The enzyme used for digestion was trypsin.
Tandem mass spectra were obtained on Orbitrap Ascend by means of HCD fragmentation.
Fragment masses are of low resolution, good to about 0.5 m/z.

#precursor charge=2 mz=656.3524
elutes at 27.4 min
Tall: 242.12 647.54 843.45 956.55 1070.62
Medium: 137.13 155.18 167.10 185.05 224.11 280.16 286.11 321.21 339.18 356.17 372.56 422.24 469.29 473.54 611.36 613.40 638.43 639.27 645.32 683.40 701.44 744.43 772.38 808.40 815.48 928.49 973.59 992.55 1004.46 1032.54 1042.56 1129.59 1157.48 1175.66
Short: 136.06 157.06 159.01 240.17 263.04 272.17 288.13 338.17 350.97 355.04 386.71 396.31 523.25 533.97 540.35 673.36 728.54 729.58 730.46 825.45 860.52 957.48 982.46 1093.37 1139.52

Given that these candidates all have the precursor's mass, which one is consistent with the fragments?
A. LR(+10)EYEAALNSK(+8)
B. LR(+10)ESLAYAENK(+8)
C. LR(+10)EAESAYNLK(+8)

Option A. Matched b and y ions by option: 17 for A, 7 for B and 5 for C.

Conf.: 0.99
Ions assigned: 843.45 is b(7) | 956.55 is b(8) | 647.54 is precursor-18^2+ | 1070.62 is b(9) | 242.12 is y(2) | 137.13 is y(1)-18 | 356.17 is y(3) | 701.44 is b(5) | 815.48 is a(7) | 772.38 is b(6) | 155.18 is y(1) | 683.40 is b(5)-18 | 224.11 is y(2)-18 | 1129.59 is a(10) | 1157.48 is b(10) | 469.29 is y(4) | 339.18 is y(3)-17 | 744.43 is a(6) | 280.16 is b(2) | 422.24 is b(7)^2+ | 1042.56 is a(9) | 611.36 is y(6) | 1032.54 is y(9) | 386.71 is b(6)^2+ | 957.48 is b(8) iso1 | 825.45 is b(7)-18 | 1139.52 is b(10)-18 | 338.17 is y(3)-18 | 263.04 is b(2)-17 | 136.06 is imm(Y) | 523.25 is y(5)-17 | 673.36 is a(5) | 540.35 is y(5)